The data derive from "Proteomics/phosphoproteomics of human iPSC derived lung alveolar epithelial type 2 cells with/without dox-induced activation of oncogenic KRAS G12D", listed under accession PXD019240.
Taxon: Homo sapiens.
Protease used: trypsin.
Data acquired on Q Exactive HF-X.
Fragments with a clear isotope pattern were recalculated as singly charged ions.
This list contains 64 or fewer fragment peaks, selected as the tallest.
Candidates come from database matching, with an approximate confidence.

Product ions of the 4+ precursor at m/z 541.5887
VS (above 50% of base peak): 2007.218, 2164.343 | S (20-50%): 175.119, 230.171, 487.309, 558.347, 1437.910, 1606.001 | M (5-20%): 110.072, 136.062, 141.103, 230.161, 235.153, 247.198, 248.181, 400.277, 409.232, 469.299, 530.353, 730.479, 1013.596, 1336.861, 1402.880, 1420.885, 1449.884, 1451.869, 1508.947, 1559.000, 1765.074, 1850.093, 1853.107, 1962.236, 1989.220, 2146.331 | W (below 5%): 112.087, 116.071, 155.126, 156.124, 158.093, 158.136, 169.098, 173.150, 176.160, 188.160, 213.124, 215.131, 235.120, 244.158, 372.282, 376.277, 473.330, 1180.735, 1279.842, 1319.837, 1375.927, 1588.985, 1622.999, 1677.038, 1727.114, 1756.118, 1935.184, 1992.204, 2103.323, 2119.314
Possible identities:
1. (tmt)-K(ac)SAPATGGVK(tmt)K(tmt)PHR (90%)
Calculated mass: 2162.3256 Da
Precursor error: +0.0 ppm
Bond coverage: 9 of 13
Order not fixed by the main ion series: G8-K11, P12-H13
Fragment assignments:
  110.072 immonium H
  112.087 immonium R-NH3
  141.103 AP-CO internal
  158.093 y1-NH3
  169.098 AP internal
  175.119 y1
  230.171 cleaved tag
  235.120 PH internal
  235.153 b2-H2O(2+)
  244.158 b2(2+)
  372.282 a1
  400.277 b1
  409.232 y3
  469.299 b2-H2O
  487.309 b2
  530.353 a3
  558.347 b3
  1279.842 y7
  1319.837 y8-NH3
  1336.861 y8
  1420.885 y9-NH3
  1437.910 y9
  1508.947 y10
  1588.985 y11-NH3
  1606.001 y11
  1677.038 y12
  1989.220 b13